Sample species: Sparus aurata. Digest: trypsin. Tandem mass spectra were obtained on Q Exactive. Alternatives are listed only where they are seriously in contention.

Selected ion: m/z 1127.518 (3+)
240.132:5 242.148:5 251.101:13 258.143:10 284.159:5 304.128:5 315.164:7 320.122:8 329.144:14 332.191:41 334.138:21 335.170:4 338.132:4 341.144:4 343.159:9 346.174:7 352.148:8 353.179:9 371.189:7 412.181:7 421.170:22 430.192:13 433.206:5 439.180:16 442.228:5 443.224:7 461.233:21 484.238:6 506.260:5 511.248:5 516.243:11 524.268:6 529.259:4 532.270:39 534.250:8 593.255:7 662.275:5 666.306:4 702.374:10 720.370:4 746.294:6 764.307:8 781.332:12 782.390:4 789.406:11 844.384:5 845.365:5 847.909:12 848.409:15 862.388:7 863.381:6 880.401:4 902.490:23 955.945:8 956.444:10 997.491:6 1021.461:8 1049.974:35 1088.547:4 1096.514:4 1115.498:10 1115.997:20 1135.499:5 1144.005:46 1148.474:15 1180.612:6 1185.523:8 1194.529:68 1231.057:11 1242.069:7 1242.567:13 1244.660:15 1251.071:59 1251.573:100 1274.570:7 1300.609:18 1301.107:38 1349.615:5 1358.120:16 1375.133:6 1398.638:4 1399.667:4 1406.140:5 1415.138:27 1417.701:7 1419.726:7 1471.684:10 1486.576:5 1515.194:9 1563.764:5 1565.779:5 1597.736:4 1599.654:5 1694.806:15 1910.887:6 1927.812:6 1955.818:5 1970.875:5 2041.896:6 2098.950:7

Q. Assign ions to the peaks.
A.
1251.573  y24++ isotope
1194.529  y23++
1251.071  y24++
1144.005  y22++
332.191  y3+
532.270  y5+
1301.107  y25++ isotope
1049.974  y20++
1415.138  y27++
902.490  y9+
421.170  b4-H2O+
461.233  y4+
334.138  b3-H2O+
1115.997  y21++ isotope
1300.609  y25++
1358.120  y26++
439.180  b4+
1244.660  y12+
848.409  y16++ isotope
1694.806  y16+
329.144  int NDV
1242.567  y24-NH3++
430.192  int SLND
251.101  int SY
847.909  y16++
781.332  b7+
789.406  y8+
1115.498  y21++
258.143  y2-NH3+
1471.684  y28++
956.444  y18++ isotope
702.374  y7+
343.159  int LND
1515.194  y29++
320.122  int FGD
764.307  b7-NH3+
352.148  b3+
534.250  b5-H2O+
1021.461  y19++
1185.523  y23-H2O++
955.945  y18++
1242.069  y24-H2O++
862.388  b8-H2O+
2098.950  y20+
371.189  int GIAE
315.164  y3-NH3+
443.224  y4-H2O+
1910.887  y18+
863.381  b8-NH3+
242.148  int GIA
1349.615  y26-NH3++
1563.764  y15+
1406.140  y27-H2O++
442.228  int LNDV
1135.499  y22-NH3++
1088.547  y11+
782.390  y15++
880.401  b8+
1399.667  y14-NH3+
666.306  b6+
338.132  int SYS

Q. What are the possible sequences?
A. TSYSLNDVLTGMGMTDMFGDRADLSGIAEGQK (0.99)

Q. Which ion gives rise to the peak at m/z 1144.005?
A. The peak at m/z 1144.005 is the ion y22++, which here means the last 22 residues (GMGMTDMFGDRADLSGIAEGQK), charge 2+.

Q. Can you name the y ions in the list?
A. y3, y4, y5, y7, y8, y9, y11, y12, y15, y16, y18, y19, y20, y21, y22, y23, y24, y25, y26, y27, y28 and y29.

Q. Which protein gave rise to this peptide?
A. Thyroxine-binding globulin (LOC115581111, A0A671VZP5), residues 313 to 344.